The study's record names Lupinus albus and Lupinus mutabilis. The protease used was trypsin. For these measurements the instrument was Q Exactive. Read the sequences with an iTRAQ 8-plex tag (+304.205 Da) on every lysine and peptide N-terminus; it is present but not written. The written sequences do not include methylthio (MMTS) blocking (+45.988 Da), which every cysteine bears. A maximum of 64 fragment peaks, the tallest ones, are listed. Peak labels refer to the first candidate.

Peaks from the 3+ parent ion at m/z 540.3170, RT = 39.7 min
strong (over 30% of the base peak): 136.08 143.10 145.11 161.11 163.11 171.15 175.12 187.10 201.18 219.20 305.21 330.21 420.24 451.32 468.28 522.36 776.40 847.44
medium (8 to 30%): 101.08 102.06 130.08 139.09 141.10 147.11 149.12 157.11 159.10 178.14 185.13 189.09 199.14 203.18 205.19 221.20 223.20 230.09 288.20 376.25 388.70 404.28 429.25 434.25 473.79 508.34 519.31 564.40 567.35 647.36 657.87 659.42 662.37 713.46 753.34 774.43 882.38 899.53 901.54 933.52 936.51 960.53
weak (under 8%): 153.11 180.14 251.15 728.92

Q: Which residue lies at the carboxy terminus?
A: That is lysine (K).

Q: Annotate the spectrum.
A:
mz,ion
305.21,cleaved tag
330.21,y3²⁺
420.24,b1
451.32,y1
519.31,b2
522.36,y2
647.36,b3
659.42,y3
776.40,b4
847.44,b5
960.53,b6

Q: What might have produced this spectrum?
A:
  DVQEALHAK (confidence 0.99)

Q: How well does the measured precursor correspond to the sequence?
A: Referenced to the computed m/z of 540.3173, the error is -0.5 ppm.